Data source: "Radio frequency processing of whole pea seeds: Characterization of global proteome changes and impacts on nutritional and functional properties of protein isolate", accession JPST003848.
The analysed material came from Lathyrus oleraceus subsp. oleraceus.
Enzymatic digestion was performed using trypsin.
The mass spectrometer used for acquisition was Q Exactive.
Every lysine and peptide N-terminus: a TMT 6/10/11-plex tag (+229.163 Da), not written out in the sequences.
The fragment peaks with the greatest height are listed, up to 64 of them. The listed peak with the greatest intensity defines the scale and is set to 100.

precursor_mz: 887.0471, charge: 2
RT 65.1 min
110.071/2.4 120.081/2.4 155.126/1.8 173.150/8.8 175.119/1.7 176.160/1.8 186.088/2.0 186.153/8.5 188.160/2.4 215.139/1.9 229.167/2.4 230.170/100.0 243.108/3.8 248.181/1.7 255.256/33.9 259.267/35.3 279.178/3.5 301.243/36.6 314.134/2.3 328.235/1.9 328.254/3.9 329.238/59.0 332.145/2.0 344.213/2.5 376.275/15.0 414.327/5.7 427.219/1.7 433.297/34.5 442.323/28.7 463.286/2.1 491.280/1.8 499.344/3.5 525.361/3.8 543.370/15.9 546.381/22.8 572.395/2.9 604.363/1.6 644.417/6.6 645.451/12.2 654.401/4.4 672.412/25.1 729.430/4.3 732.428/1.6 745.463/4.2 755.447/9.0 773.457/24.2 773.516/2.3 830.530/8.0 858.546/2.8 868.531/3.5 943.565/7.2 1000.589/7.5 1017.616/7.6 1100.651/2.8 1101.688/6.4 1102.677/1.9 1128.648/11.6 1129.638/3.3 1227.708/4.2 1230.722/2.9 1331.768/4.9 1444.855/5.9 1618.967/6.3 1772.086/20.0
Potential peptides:
1. VITETLGGQVLGK (0.99)
Molecular formula: C74[13C]8H143N17[15N]2O23; Monoisotopic mass: 1772.0813 Da; Explained intensity: 73%; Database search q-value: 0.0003; Observed mass: 1772.080 Da; Order taken from the database: L6-G7
Fragment ions:
376.275 → y1
433.297 → y2
546.381 → y3
645.451 → y4
773.516 → y5
830.530 → y6
1101.688 → y9
1230.722 → y10
1331.768 → y11
1444.855 → y12
329.238 → b1
442.323 → b2
543.370 → b3
672.412 → b4
773.457 → b5
943.565 → b7
1000.589 → b8
1128.648 → b9
1227.708 → b10
525.361 → b3-H2O
654.401 → b4-H2O
755.447 → b5-H2O
868.531 → b6-H2O
301.243 → a1
414.327 → a2
644.417 → a4
745.463 → a5
1100.651 → a9
186.088 → int(GQ)
215.139 → int(IT)
243.108 → int(GGQ)
314.134 → int(TET-H2O)
332.145 → int(TET)
230.170 → tag ion